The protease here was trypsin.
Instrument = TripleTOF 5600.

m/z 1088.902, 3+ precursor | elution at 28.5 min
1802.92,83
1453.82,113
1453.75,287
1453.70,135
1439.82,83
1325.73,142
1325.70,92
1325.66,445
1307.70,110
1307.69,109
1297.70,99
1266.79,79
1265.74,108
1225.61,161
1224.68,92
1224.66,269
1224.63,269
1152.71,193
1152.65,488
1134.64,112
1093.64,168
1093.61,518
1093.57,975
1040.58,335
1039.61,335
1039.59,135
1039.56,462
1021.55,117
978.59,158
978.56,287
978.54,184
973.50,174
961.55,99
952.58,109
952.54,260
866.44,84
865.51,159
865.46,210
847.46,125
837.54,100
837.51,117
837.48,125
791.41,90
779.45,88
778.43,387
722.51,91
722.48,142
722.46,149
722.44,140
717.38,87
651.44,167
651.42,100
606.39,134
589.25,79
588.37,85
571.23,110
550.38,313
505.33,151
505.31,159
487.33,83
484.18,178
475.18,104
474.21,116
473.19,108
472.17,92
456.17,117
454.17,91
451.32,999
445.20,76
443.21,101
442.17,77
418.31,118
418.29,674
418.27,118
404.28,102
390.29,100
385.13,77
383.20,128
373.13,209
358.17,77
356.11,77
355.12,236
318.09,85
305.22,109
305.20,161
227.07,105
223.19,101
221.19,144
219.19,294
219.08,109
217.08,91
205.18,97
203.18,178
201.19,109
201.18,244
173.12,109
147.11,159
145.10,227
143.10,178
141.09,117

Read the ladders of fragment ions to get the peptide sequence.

Given a precursor m/z of 1088.902 and a charge of 3+, the neutral mass equals 3263.684 Da.

y series, read from the C-terminus, starting from water plus a proton (19.018):
y1 451.32: +432.30 = K(+304.21)
y2 550.38: +99.06 = V
y3 651.44: +101.06 = T
y4 722.48: +71.04 = A
y5 837.51: +115.03 = D
y6 952.54: +115.03 = tentatively D
y7 1039.56: +87.02 = S
y8 1152.65: +113.09 = L/I
y9 1265.74: +113.09 = L/I
y11 1439.82: +174.08 = tentatively S + S
Beyond the last y ion, up to the whole peptide (MH+): 1824.87 = a stretch that the mass alone does not identify

Take a proton (1.007) as the start and read the b series from the N-terminus:
b1 418.29: +417.28 = L/I with the terminal +304.21
b2 505.33: +87.04 = S
b3 606.39: +101.06 = T
b5 778.43: +172.04 = a gap consistent with D + G
b6 865.46: +87.03 = S
b7 978.54: +113.08 = L/I
b8 1093.57: +115.03 = D
b9 1224.63: +131.06 = M
b10 1325.66: +101.03 = T
b11 1453.70: +128.04 = Q

Between the cleavages of b 1453.70 and y 1439.82, by the precursor mass: 372.18 = a stretch that the mass alone does not identify

The steps fix [iTRAQ8plex]-LST<gap 172.04>SLDMTQ<gap 372.18><gap 174.08>LLS<gap 115.03>DATVK[iTRAQ8plex], where a mass stands for residues that they leave open. Any L could be I.

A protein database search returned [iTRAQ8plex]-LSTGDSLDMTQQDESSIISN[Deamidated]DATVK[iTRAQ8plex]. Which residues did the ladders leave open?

- GD: calculated 172.048, observed 172.04
- QDE: calculated 372.128, observed 372.18
- SS: calculated 174.064, observed 174.08
- N[Deamidated]: calculated 115.027, observed 115.03
Calculated mass 3263.618 Da; observed 3263.684 Da.

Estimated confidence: almost certain, 99%
Fragment assignments: 451.32 (y1) | 550.38 (y2) | 651.44 (y3) | 722.48 (y4) | 837.51 (y5) | 952.54 (y6) | 1039.56 (y7) | 1152.65 (y8) | 1265.74 (y9) | 1439.82 (y11) | 418.29 (b1) | 505.33 (b2) | 606.39 (b3) | 778.43 (b5) | 865.46 (b6) | 978.54 (b7) | 1093.57 (b8) | 1224.63 (b9) | 1325.66 (b10) | 1453.70 (b11) | 1021.55 (y7-H2O) | 1134.64 (y8-H2O) | 487.33 (b2-H2O) | 588.37 (b3-H2O) | 847.46 (b6-H2O) | 318.09 (int(SN[Deamidated]D)) | 358.17 (int(TQQ))